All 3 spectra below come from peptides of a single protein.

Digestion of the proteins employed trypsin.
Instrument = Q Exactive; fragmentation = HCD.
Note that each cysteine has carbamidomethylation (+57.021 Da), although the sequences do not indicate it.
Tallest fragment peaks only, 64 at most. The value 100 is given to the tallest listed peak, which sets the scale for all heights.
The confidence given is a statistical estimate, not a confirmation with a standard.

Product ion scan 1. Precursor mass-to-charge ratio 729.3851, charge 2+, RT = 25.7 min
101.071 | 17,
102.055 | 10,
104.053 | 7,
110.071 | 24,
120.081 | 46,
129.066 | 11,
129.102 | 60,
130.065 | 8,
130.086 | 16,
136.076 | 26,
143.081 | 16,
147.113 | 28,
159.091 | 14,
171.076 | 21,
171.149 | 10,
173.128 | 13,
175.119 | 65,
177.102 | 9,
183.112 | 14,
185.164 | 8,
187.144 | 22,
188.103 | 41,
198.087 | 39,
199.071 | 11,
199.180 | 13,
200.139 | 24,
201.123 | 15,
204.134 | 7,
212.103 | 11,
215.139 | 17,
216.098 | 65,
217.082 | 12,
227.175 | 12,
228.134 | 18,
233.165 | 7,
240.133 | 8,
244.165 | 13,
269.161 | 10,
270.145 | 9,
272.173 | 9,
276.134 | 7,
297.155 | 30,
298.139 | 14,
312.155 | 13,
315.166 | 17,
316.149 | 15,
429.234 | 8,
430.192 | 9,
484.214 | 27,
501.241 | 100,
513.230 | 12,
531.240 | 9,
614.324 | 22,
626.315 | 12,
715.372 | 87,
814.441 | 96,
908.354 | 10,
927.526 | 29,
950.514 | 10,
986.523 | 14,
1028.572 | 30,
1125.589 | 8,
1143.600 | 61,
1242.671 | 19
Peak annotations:
175.119: y1
501.241: y4
614.324: y5
715.372: y6
814.441: y7
927.526: y8
1028.572: y9
1143.600: y10
1242.671: y11
216.098: b2
315.166: b3
430.192: b4
531.240: b5
484.214: y4-NH3
1125.589: y10-H2O
198.087: b2-H2O
199.071: b2-NH3
297.155: b3-H2O
298.139: b3-NH3
513.230: b5-H2O
626.315: b6-H2O
188.103: a2
173.128: int TV-CO
183.112: int TV-H2O
187.144: int TL-CO
201.123: int TV
212.103: int PN
215.139: int TL
217.082: int DT
316.149: int TVD
429.234: int VDTL
Top hit: NTVDTLVTIPNDR
Posterior probability: 99%
Next best: nothing close

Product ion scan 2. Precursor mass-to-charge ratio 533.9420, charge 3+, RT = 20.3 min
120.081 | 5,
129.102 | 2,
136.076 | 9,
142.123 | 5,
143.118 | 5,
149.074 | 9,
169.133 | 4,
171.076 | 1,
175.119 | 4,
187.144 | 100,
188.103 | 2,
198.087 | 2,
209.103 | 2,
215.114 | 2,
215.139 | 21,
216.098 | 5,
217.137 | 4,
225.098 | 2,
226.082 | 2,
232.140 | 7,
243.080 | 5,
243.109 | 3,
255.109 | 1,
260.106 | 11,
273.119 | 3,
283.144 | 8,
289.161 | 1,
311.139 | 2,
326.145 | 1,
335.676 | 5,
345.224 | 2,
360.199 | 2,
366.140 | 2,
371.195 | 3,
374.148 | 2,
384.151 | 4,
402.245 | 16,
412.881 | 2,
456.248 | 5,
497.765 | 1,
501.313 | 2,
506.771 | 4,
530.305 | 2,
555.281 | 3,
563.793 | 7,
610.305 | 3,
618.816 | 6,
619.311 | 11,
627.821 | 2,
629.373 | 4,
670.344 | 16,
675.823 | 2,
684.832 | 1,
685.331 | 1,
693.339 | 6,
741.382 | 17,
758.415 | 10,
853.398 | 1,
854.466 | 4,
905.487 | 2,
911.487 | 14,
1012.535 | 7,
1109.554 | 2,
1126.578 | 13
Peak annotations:
175.119: y1
232.140: y2
345.224: y3
402.245: y4
670.344: y6
335.676: y6 2+
741.382: y7
371.195: y7 2+
854.466: y8
911.487: y9
456.248: y9 2+
1012.535: y10
506.771: y10 2+
1126.578: y11
563.793: y11 2+
627.821: y12 2+
693.339: y13 2+
215.139: b2
215.114: y2-NH3
497.765: y10-H2O 2+
1109.554: y11-NH3
555.281: y11-NH3 2+
618.816: y12-H2O 2+
619.311: y12-NH3 2+
187.144: a2
188.103: int NT-CO
198.087: int NT-H2O
209.103: int AH
216.098: int NT
243.109: int QN
255.109: int NTG-H2O
260.106: int MQ
273.119: int NTG
374.148: int MQN
Top hit: TIMQNTGLAHMGIGR
Posterior probability: 99%
Next best: nothing close

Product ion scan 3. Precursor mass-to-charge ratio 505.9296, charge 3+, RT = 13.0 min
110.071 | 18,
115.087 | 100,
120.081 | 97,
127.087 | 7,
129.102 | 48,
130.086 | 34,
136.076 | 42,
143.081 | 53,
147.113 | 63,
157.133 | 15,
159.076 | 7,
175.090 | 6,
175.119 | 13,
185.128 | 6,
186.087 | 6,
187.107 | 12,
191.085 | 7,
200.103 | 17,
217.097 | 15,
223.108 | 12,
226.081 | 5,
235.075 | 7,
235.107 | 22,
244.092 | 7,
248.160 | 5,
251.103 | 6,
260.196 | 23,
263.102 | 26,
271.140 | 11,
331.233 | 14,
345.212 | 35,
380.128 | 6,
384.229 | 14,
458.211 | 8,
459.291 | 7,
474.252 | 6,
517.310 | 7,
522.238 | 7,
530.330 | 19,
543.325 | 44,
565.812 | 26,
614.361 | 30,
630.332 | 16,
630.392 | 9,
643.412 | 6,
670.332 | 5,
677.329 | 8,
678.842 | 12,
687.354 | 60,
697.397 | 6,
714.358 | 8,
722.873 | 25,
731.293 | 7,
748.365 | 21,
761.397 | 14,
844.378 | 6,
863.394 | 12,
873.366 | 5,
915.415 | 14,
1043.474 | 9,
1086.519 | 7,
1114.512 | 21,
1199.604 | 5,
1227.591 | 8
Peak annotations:
147.113: y1
260.196: y2
331.233: y3
459.291: y4
530.330: y5
643.412: y6
565.812: y10 2+
630.332: y11 2+
687.354: y12 2+
722.873: y13 2+
143.081: b2
873.366: b8
129.102: y1-H2O
130.086: y1-NH3
678.842: y12-NH3 2+
714.358: y13-NH3 2+
115.087: a2
271.140: int AQA
Top hit: AANESRDEIAQAIK
Posterior probability: 99%
Next best: nothing close

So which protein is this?
Cell division protein FtsZ (ftsZ, A3DCK4, Acetivibrio thermocellus).

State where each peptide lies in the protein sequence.
AANESRDEIAQAIK (93-106), NTVDTLVTIPNDR (168-180), TIMQNTGLAHMGIGR (228-242).

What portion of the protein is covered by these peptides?
That is 42 of 376 residues, so 11%.